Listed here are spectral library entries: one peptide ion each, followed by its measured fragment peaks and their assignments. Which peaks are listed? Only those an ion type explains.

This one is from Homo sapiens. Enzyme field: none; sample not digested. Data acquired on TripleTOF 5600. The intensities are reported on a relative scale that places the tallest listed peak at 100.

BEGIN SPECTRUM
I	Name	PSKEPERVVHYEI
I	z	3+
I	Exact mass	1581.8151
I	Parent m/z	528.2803
> 110.074 -> 12 (imm(H))
> 132.105 -> 2 (y1+)
> 136.079 -> 17 (imm(Y))
> 243.137 -> 7 (y2-H2O+)
> 313.188 -> 4 (b3+)
> 424.220 -> 2 (y3+)
> 994.584 -> 2 (a9+)
> 1022.574 -> 2 (b9+)
> 1131.631 -> 7 (a10+)
> 1141.594 -> 5 (y9+)
> 1141.611 -> 2 (b10-H2O+)
> 1159.638 -> 17 (b10+)
> 1294.713 -> 3 (a11+)
> 1322.684 -> 4 (b11+)
> 1398.771 -> 4 (y11+)
> 1451.721 -> 3 (b12+)
> 1485.773 -> 4 (y12+)
> 1582.827 -> 100 (parent+)
END SPECTRUM
Assignment confidence: 0.99